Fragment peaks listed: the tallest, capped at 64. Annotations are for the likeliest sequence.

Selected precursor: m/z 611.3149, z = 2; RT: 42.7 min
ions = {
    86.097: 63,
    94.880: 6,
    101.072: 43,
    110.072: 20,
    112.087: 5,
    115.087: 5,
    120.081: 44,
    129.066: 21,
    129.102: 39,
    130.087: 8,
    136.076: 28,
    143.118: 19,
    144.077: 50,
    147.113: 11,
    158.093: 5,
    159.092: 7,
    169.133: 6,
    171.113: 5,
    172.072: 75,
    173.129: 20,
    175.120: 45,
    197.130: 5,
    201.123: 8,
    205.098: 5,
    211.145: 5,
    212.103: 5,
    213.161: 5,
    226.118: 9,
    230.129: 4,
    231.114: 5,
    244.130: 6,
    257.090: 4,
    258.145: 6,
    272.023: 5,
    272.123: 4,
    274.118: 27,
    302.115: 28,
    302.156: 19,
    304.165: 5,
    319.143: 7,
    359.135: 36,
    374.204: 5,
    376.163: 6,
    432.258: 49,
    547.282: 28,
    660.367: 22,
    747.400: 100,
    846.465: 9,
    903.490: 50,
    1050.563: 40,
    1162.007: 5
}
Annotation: y1 +R 175.120; y2 +E 304.165; y3 +K 432.258; y4 +D 547.282; y5 +I 660.367; y6 +S 747.400; y6++ 374.204; y7 +V 846.465; y8 +G 903.490; y9 +F 1050.563; b1 +(carb)-Q 172.072; b2 +F 319.143; b3 +G 376.163; y1-NH3 158.093; b2-NH3 302.115; b3-NH3 359.135; a1 144.077; internal SI-CO 173.129; internal SI 201.123; internal FG 205.098; internal DK 244.130; internal KE 258.145; immonium L/I 86.097; immonium Q 101.072; immonium R-NH3 112.087; immonium F 120.081
Best match: (carb)-QFGVSIDKER
Match probability: 85%
Modified residues: carbamylation on the N-terminus
Molecular formula: C52H84N16O18
Precursor error: +0.2 ppm
Intensity explained: 73%
Cleavages seen: 9 of 9
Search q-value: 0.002
Organism: Arabidopsis thaliana
Neutral mass: 1220.615 Da

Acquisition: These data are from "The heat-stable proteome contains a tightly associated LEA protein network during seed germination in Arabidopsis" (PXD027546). Sample organism: Arabidopsis thaliana. Recorded for this sample: strain: Col-0; genotype: wild type; extract: heat-stable protein fraction. Proteins were proteolysed with trypsin. Precursors were fragmented using HCD; instrument: Q Exactive HF.